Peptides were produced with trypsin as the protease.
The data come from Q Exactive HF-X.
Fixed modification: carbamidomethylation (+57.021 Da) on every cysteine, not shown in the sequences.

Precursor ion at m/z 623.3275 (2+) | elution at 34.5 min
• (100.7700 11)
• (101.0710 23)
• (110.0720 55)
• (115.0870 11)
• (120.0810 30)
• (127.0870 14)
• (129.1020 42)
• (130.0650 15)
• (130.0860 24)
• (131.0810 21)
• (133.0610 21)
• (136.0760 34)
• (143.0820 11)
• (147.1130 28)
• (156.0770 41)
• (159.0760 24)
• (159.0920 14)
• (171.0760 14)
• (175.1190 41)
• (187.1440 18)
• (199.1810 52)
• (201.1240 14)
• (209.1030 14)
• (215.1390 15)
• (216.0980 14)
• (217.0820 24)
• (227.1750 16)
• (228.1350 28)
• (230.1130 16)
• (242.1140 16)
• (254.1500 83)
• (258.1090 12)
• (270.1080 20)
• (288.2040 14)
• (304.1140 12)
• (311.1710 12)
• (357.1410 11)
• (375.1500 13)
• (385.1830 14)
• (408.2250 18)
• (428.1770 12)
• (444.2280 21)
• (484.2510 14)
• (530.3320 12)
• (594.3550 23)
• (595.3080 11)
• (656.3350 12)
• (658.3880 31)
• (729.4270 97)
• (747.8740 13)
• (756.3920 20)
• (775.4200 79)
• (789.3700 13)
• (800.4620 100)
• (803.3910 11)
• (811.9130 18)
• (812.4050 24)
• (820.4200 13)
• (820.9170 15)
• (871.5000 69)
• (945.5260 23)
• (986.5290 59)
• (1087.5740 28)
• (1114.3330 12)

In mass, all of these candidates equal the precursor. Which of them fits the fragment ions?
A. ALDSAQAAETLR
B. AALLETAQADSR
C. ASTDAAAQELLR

The answer is ASTDAAAQELLR, option C.

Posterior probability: 0.99
Fragment assignments: 101.0710 imm Q, 131.0810 a2, 159.0760 b2, 175.1190 y1, 242.1140 b3-H2O, 258.1090 int DAA, 288.2040 y2, 304.1140 int STD, 357.1410 b4-H2O, 375.1500 b4, 428.1770 b5-H2O, 530.3320 y4, 658.3880 y5, 729.4270 y6, 800.4620 y7, 871.5000 y8, 986.5290 y9, 1087.5740 y10